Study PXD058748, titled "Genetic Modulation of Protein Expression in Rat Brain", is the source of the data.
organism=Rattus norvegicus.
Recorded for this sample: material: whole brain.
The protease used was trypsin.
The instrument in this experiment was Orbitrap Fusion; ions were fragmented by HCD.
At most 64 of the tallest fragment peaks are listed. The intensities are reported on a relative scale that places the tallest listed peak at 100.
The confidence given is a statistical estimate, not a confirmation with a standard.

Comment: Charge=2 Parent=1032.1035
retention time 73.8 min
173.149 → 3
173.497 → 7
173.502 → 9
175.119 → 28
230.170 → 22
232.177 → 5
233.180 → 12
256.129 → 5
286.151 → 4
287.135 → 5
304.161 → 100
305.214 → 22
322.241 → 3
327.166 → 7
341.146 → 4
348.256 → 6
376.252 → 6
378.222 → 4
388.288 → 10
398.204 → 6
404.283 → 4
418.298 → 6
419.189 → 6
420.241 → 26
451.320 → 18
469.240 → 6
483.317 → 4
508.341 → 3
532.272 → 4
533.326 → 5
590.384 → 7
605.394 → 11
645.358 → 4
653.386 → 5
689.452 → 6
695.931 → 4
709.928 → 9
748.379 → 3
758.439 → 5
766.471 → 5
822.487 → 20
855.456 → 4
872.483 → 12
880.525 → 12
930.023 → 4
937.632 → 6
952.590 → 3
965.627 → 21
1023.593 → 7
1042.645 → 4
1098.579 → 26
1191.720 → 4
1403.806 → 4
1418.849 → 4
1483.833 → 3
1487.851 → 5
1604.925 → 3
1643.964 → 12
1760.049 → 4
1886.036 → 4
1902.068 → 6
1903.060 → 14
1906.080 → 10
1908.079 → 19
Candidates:
* [+304.2071]-DLK[+304.2071]PENLLLDER (tentative)
* [+304.2071]-DIK[+304.2071]PENLLLDER (tentative)
Neutral mass: 2062.192 Da
Peak labels, taking the likeliest candidate: 175.119 (y_1) | 304.161 (y_2) | 419.189 (y_3) | 532.272 (y_4) | 645.358 (y_5) | 758.439 (y_6) | 872.483 (y_7) | 1098.579 (y_9) | 1643.964 (y_11) | 822.487 (y_11^2) | 420.241 (b_1) | 533.326 (b_2) | 965.627 (b_3) | 1191.720 (b_5) | 653.386 (b_6^2) | 1418.849 (b_7) | 709.928 (b_7^2) | 766.471 (b_8^2) | 1760.049 (b_10) | 880.525 (b_10^2) | 286.151 (y_2-H2O) | 287.135 (y_2-NH3) | 855.456 (y_7-NH3) | 937.632 (a_3) | 1023.593 (prec-NH3^2) | 341.146 (int. PEN) | 305.214 (intact tag)